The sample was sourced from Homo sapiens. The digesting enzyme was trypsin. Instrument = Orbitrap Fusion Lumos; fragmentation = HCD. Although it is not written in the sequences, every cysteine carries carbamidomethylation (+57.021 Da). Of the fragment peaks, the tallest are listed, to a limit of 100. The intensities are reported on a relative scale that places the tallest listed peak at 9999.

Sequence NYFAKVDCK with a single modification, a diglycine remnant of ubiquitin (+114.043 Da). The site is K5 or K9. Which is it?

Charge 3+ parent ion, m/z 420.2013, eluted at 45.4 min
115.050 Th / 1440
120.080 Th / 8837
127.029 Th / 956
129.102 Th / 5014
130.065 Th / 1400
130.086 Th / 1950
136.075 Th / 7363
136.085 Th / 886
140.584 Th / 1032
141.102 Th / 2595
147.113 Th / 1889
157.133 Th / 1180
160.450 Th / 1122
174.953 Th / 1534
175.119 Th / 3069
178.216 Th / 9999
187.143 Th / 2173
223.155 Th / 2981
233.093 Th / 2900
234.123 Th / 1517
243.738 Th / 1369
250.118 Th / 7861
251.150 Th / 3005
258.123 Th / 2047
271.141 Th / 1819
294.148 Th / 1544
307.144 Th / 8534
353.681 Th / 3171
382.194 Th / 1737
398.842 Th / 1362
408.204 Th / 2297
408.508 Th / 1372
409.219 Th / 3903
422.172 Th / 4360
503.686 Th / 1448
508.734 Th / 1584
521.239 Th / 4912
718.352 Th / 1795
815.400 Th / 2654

The peptide is NYFAK[+114.0429]VDCK; the site is K5. It is K5, and not K9, that fits y2 at 307.144, y3 at 422.172 and y4 at 521.239.

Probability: 99%
Assignments:
imm. F 120.080
y1-H2O 129.102
y1-NH3 130.086
imm. Y 136.075
y1 147.113
a2 250.118
y2 307.144
y5^2+ 382.194
y3 422.172
y4 521.239